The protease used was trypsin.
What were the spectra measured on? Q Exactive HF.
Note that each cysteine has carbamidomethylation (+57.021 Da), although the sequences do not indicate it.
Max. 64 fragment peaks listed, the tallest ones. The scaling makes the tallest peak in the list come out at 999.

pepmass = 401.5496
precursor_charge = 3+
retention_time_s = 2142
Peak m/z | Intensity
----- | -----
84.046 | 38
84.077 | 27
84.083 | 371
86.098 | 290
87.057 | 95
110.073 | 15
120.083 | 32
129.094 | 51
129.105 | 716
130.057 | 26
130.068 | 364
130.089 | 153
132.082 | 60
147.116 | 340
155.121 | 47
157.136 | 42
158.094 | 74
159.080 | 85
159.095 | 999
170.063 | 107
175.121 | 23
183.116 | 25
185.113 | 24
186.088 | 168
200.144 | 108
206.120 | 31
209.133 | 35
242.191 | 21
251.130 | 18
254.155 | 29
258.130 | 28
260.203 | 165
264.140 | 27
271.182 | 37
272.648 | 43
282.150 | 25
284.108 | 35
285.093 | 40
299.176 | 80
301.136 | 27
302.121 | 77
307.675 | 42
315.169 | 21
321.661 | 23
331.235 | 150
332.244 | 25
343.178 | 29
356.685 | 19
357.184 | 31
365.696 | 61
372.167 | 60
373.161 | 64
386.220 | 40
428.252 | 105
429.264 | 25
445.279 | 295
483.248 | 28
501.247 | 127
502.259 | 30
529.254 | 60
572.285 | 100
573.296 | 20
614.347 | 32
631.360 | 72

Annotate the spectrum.
147.116 is y1+; 331.235 is y3+; 445.279 is y4+; 631.360 is y5+; 502.259 is y8++; 386.220 is b3+; 501.247 is b4+; 251.130 is b4++; 572.285 is b5+; 130.089 is y1-NH3+; 428.252 is y4-NH3+; 183.116 is b2-NH3+; 372.167 is internal-AWN; 86.098 is imm(L/I)

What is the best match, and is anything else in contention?
AKWDAWNALK
Confidence: 0.99
Close rivals: nothing close

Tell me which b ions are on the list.
b3, b4 and b5.

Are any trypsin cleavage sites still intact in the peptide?
1 found, after K2.

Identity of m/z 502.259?
The signal at m/z 502.259 is annotated y8++: the last 8 residues (WDAWNALK), charge 2+.